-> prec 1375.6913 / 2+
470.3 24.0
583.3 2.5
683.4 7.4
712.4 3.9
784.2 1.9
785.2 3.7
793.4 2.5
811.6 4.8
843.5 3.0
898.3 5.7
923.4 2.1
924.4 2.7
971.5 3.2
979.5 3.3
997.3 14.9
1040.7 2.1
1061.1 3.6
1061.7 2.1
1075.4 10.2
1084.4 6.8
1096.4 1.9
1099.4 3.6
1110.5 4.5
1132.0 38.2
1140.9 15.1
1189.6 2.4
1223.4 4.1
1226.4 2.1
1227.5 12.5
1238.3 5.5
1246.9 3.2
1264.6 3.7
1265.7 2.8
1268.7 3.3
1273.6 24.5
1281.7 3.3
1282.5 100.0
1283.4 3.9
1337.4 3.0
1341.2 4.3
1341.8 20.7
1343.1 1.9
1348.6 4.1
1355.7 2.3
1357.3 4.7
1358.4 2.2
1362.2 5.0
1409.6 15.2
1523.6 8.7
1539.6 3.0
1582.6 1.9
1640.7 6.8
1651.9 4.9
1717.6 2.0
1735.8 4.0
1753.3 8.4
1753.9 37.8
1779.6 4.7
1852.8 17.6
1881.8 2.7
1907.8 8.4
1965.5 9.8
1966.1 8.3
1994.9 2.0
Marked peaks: y(5) 470.3, y(6) +L 583.3, y(8) +DS 785.2, y(9) +I 898.3, y(10) +V 997.3, y(11) +I 1110.5, y(14) +PTT 1409.6, y(15) +N 1523.6, y(16) +Q 1651.9, y(17) +Q 1779.6, y(18) +Q 1907.8, b(8) 683.4, b(9) +C[Carbamidomethyl] 843.5, b(10) +Q 971.5, b(11) +Q 1099.4, b(12) +Q 1227.5, b(13) +N 1341.8, b(15) +PT 1539.6, b(16) +T 1640.7, b(17) +I 1753.9, b(18) +V 1852.8, b(19) +I 1966.1, y(10)-H2O 979.5, b(17)-H2O 1735.8
Possible identities:
1. AGGLGDVIC[Carbamidomethyl]QQQNPTTIVIDSLPDAPA [almost certain, 99%]
Theoretical neutral mass: 2749.3593 Da
Error: +3.2 ppm
Matched intensity: 42%
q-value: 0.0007
Source protein: AA1-like domain-containing protein (BN1723_011784, A0A0G4LAQ2)
Protein's organism: Verticillium longisporum
Residues whose order the peaks leave open: A1-I8, P14-T15, D20-S21, P23-A27

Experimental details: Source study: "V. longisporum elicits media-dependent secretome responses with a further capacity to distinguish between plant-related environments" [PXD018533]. Derived from Verticillium longisporum. Recorded for this sample: strain: Vl43; material: culture supernatant (exoproteome); medium: simulated xylem medium; time: 4 days in test medium after 4 days pre-culture. Digestion of the proteins employed trypsin. Instrument: LTQ Orbitrap Velos (fragmentation by CID). Fragment tolerance: 0.5 m/z.